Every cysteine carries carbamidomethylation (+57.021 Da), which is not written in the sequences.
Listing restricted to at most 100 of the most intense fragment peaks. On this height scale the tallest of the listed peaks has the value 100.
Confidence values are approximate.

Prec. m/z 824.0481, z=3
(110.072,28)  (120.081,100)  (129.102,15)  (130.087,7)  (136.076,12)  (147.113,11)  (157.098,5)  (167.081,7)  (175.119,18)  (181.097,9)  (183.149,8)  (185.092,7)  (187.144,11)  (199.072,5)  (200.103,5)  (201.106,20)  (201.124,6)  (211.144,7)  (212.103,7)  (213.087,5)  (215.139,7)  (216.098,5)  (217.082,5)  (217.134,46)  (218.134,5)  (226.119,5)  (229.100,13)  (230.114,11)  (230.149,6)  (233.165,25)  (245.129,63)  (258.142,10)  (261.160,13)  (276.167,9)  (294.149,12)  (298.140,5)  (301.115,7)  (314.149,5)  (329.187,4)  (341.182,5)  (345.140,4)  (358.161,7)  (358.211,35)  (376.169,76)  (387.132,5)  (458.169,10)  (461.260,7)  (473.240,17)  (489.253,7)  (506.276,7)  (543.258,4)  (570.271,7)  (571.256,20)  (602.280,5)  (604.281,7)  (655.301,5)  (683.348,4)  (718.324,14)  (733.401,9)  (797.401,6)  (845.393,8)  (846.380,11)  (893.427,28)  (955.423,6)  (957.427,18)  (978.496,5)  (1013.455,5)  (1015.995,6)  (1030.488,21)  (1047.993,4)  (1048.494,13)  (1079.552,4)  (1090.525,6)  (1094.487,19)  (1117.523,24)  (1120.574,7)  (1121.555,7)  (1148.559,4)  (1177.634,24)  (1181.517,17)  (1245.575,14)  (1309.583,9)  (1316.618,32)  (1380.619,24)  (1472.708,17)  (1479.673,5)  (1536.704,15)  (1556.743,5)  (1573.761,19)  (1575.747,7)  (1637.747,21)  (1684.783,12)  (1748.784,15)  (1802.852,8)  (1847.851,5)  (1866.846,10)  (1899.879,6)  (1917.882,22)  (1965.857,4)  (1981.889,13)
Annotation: y1 +R at 175.119, y2 +T at 276.167, y3++ +M(+15.99) at 212.103, y4 +F at 570.271, y5 +L at 683.348, y6 +N at 797.401, y7 +C at 957.427, y8 +H at 1094.487, y9 +S at 1181.517, y10 +Q at 1309.583, y10++ at 655.301, y11 +A at 1380.619, y12 +V at 1479.673, y13 +G at 1536.704, y14 +T at 1637.747, y16 +TQ at 1866.846, y17 +D at 1981.889, y18++ +I at 1047.993, b2 +MP at 229.100, b3 +F at 376.169, b4 +I at 489.253, b5 +D at 604.281, b10 at 1090.525, y4-CH4SO at 506.276, y6-CH4SO at 733.401, y7-CH4SO at 893.427, y8-CH4SO at 1030.488, y9-CH4SO at 1117.523, y10-CH4SO at 1245.575, y11-CH4SO at 1316.618, y13-CH4SO at 1472.708, y14-CH4SO at 1573.761, y15-NH3 at 1748.784, y16-CH4SO at 1802.852, y17-CH4SO at 1917.882, y18-CH4SO++ at 1015.995, b3-H2O at 358.161, a2 at 201.106, a4 at 461.260, internal DTQ at 345.140, internal PFI at 358.211, internal PFID at 473.240, H immonium at 110.072, F immonium at 120.081
Proposed peptide: MPFIDTQTGVAQSHCNLFM(+15.99)TR
Confidence in the match: confident
Lower-ranked matches: none
Monoisotopic mass: 2469.1239 Da
Error: -0.6 ppm
Bond coverage: 18 of 20
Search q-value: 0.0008
Measured neutral mass: 2469.122 Da
Residues the ladder does not order: M1-P2, T6-Q7

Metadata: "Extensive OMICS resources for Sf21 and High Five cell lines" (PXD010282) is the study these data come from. Species in the dataset: Spodoptera frugiperda and Trichoplusia ni. The protease here was trypsin. Fragment peaks have been charge-reduced to 1+ wherever their charge could be determined.